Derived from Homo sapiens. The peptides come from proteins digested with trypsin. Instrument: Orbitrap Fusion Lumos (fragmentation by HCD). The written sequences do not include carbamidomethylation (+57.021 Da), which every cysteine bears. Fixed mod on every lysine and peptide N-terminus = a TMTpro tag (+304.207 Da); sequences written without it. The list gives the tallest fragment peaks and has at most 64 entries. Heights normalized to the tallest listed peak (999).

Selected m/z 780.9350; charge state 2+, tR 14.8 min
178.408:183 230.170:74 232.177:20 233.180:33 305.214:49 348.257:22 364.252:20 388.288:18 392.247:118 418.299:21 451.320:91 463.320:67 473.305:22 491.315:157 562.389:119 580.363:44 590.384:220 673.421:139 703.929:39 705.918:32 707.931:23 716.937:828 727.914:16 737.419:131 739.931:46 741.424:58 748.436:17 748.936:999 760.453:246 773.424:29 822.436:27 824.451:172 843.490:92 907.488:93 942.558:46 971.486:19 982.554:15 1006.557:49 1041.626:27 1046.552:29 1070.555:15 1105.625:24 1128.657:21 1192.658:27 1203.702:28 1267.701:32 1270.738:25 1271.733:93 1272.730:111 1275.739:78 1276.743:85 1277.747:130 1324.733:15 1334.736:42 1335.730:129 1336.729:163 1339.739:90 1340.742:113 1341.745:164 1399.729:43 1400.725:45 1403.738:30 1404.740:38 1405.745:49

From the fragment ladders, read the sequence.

Precursor record: m/z 780.9350 | charge 2+ | neutral mass 1559.855 Da.

y series | from C-terminus | start H2O + H+ (19.018):
y1 451.320: +432.302 = K(+304.21)
y2 580.363: +129.043 = E
y4 824.451: +244.088 = a gap that fits D + E, or M(+15.99) + P (order open)
y5 971.486: +147.035 = M(+15.99)
y6 1070.555: +99.069 = V
Remainder from the last y ion to MH+: 490.31 = a gap that fits S + V, after taking off the terminal +304.21 (order open)

Reading from the N-terminal end, the b series starts at a proton (1.007):
b1 392.247: +391.240 = S with the terminal +304.21
b2 491.315: +99.068 = V
b3 590.384: +99.069 = V
b4 737.419: +147.035 = M(+15.99)

What the steps support is SVVM[Oxidation][244.088]EK; they leave the rest open.

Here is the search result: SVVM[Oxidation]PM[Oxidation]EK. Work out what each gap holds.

244.088 Da is PM[Oxidation], whose residues add up to 244.088.
Its calculated mass is 1559.855 Da, and the precursor gives 1559.855.

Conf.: firm
Fragment assignments: 305.21: whole tag, 364.25: a(1), 392.25: b(1), 451.32: y(1), 463.32: a(2), 473.31: b(2)-H2O, 491.32: b(2), 562.39: a(3), 580.36: y(2), 590.38: b(3), 673.42: b(4)-CH4SO, 737.42: b(4), 748.94: precursor-CH4SO(2+), 760.45: y(4)-CH4SO, 824.45: y(4), 907.49: y(5)-CH4SO, 971.49: y(5), 1006.56: y(6)-CH4SO, 1046.55: b(7)-CH4SO, 1070.56: y(6), 1105.63: y(7)-CH4SO